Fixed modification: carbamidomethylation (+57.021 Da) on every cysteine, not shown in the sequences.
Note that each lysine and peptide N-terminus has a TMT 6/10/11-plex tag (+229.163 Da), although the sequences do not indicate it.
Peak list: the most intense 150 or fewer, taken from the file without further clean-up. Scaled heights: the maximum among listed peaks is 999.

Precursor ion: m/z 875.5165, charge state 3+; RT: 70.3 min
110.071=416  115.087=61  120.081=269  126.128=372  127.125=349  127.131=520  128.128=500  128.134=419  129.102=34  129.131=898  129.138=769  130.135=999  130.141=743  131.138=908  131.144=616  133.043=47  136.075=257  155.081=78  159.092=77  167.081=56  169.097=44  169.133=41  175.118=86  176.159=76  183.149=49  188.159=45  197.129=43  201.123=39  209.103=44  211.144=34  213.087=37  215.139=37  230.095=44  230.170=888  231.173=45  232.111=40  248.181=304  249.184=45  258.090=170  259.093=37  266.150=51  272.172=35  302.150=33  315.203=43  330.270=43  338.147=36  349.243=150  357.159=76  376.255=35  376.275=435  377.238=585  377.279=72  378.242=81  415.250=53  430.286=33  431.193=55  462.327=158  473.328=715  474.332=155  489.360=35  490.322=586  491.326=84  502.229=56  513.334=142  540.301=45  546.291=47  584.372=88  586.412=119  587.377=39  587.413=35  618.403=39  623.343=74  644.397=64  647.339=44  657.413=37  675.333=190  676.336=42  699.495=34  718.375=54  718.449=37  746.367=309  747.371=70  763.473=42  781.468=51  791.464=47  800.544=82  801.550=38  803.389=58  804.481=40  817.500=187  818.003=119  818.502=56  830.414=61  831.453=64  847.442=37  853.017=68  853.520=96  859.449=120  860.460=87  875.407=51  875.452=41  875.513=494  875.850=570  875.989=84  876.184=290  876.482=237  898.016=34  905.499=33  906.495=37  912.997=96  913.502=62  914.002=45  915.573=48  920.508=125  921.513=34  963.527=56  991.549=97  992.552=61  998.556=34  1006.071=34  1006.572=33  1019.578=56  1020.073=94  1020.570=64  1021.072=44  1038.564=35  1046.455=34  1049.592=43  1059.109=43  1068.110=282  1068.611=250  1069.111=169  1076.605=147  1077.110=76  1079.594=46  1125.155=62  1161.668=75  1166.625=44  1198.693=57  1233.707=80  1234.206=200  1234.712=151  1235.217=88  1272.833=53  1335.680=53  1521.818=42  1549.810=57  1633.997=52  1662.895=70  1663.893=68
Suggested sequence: FLPGFEAPTYKDTLLPK
Confidence: very strong, 99%
Modifications: only the fixed ones
Calculated mass: 2623.5234 Da
Precursor error: +1.6 ppm
Explained intensity: 74%
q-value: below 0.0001
Source protein: 4-hydroxyphenylpyruvate dioxygenase (Hpd, P49429)
Protein positions: 156-172
Neutral mass: 2623.528 Da
Order taken from the database: P8-T9
Marked peaks: 130.135 [reporter ion]; 131.138 [reporter ion]; 129.131 [reporter ion]; 230.170 [intact tag]; 129.138 [reporter ion]; 130.141 [reporter ion]; 473.328 [y2]; 131.144 [reporter ion]; 490.322 [b2]; 377.238 [b1]; 875.850 [precursor^3+ M+1]; 127.131 [reporter ion]; 128.128 [reporter ion]; 875.513 [precursor^3+]; 376.275 [y1]; 128.134 [reporter ion]; 126.128 [reporter ion]; 127.125 [reporter ion]; 876.184 [precursor^3+ M+2]; 1068.110 [y15^2+]; 120.081 [immonium F]; 136.075 [immonium Y]; 1068.611 [y15^2+ M+1]; 817.500 [y10^2+]; 1069.111 [y15^2+ M+2]; 462.327 [a2]; 474.332 [y2 M+1]; 349.243 [a1]; 1076.605 [b15^2+]; 920.508 [b6]; 586.412 [y3]; 818.003 [y10^2+ M+1]; 991.549 [b7]; 912.997 [b12^2+]; 853.520 [y11^2+ M+1]; 1020.073 [b14^2+]; 491.326 [b2 M+1]; 800.544 [y5]; 378.242 [b1 M+1]; 155.081 [internal PG]; 1077.110 [b15^2+ M+1]; 377.279 [y1 M+1]; 853.017 [y11^2+]; 644.397 [b4]; 1020.570 [b14^2+ M+1]; 913.502 [b12^2+ M+1]; 992.552 [b7 M+1]; 818.502 [y10^2+ M+2]; 502.229 [internal PGFEA]; 1019.578 [y14^2+]; 963.527 [b13^2+]; 431.193 [internal PGFE]; 1272.833 [y7]; 1633.997 [y10]; 183.149 [internal LP-CO]; 915.573 [y6]; 791.464 [b5]; 914.002 [b12^2+ M+2]; 231.173 [intact tag M+1]; 169.097 [internal AP]; 1021.072 [b14^2+ M+2]; 1059.109 [y15-H2O^2+]; 197.129 [internal TL-H2O]; 763.473 [a5]; 587.377 [b3]; 801.550 [y5 M+1]; 718.449 [y8^2+]; 215.139 [internal TL]; 587.413 [y3 M+1]; 211.144 [internal LP]; 921.513 [b6 M+1]; 699.495 [y4]; 302.150 [internal PGF]

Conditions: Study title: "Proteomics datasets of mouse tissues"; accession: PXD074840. The sample derives from Mus musculus. Conditions of this sample: strain: C57BL/6N; sex: male and female mixed in TMT set. Proteolytic enzyme: trypsin. These are HCD spectra acquired on Orbitrap Exploris 240.